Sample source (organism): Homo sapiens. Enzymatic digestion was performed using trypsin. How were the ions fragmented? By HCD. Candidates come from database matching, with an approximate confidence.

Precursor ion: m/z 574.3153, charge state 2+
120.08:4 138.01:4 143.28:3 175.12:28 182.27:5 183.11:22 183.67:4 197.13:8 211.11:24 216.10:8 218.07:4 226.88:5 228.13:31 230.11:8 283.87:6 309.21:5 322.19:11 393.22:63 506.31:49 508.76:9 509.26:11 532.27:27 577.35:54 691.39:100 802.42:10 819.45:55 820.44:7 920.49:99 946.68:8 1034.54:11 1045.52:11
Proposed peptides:
- LNTQNAIAFR	0.99
Molecular formula: C50H82N16O15
Calculated mass: 1146.6146 Da
Precursor mass error: +1.3 ppm
Intensity explained: 83%
Bond coverage: 9 of 9
Source protein: Acetylcholinesterase collagenic tail peptide (COLQ, Q9Y215)
Taxon: Homo sapiens
Stretches of unproven order: none
Peak annotations: y1 175.12, y2 322.19, y3 393.22, y4 506.31, y5 577.35, y6 691.39, y7 819.45, y8 920.49, y9 1034.54, b2 228.13, y7-NH3 802.42, y9-H2O++ 508.76, y9-NH3++ 509.26, b2-NH3 211.11, int NT 216.10, int TQ 230.11, Imm-F 120.08